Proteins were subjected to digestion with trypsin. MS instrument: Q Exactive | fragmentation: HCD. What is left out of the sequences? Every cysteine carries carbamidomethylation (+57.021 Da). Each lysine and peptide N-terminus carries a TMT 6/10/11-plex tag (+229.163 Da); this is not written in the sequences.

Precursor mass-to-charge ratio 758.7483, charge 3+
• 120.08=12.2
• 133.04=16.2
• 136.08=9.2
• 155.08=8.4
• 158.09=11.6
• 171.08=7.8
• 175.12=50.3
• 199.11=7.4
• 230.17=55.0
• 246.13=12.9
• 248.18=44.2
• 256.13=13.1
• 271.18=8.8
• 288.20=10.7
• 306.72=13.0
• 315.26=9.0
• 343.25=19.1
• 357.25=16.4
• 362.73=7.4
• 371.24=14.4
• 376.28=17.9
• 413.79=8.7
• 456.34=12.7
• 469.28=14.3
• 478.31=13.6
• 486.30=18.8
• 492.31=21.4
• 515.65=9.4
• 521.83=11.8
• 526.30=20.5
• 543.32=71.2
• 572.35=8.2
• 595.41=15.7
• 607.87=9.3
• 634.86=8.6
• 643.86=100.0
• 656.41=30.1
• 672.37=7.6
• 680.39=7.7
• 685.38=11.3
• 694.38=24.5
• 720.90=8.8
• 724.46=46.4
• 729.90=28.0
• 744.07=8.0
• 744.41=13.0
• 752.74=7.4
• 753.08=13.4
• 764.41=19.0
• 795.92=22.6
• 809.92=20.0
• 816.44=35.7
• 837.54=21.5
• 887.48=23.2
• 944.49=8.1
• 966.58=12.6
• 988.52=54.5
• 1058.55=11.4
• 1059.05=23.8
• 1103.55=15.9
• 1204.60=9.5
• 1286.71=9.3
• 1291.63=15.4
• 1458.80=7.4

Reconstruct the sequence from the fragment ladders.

The uncharged mass of the precursor at m/z 758.7483 (3+) is 2273.223 Da.

y ladder (C-terminus first), start = water + proton (19.018):
y1 175.12: +156.10 = R
y2 288.20: +113.08 = L/I
y4 486.30: +198.10 = a gap (could be P + T, in either order)
y5 543.32: +57.02 = G
y6 656.41: +113.09 = L/I
y7 816.44: +160.03 = C(+57.02)
y8 887.48: +71.04 = A
y9 988.52: +101.04 = T
y10 1103.55: +115.03 = D
y11 1204.60: +101.05 = T
y12 1291.63: +87.03 = S
Difference between MH+ and the last y ion: 982.60 = an unassigned stretch

b series from the N-terminal end, starting value H+ (1.007):
b1 343.25: +342.24 = L/I with the terminal +229.16
b2 456.34: +113.09 = L/I
b(n) 1286.71: +830.37 = an unassigned stretch
b(n) 1458.80: +172.09 = a gap (could be A + T, in either order)

The complement of y 1291.63 lies 527.27 from b 456.34: an unassigned stretch

Reading, N- to C-terminus: LL[gap 527.27]STDTACLG[gap 198.10]LR (unresolved stretches are given as masses). Any L could be I.

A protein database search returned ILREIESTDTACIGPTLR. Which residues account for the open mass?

REIE weighs 527.270, for the gap of 527.27.
PT weighs 198.100, for the gap of 198.10.
The whole peptide comes to 2273.225 Da, against 2273.223 measured.

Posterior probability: 99%
Matched peaks: y1 175.12; y2 288.20; y4 486.30; y5 543.32; y6 656.41; y7 816.44; y8 887.48; y9 988.52; y10 1103.55; y11 1204.60; y12 1291.63; b1 343.25; b2 456.34; b3^2+ 306.72; b4^2+ 371.24; b6^2+ 492.31; b9 1286.71; b9^2+ 643.86; b10^2+ 694.38; b11 1458.80; b11^2+ 729.90; b12^2+ 809.92; y1-NH3 158.09; y2-NH3 271.18; y4-NH3 469.28; y5-NH3 526.30; b3-NH3 595.41; b4-NH3 724.46; b4-NH3^2+ 362.73; b5-NH3 837.54; b6-NH3 966.58; b9-H2O^2+ 634.86; b10-H2O^2+ 685.38; b11-H2O^2+ 720.90; a1 315.26; p-H2O^3+ 752.74; p-NH3^3+ 753.08; internal GP 155.08; internal PT 199.11; internal GPT 256.13; imm C(cam) 133.04; cleaved tag 230.17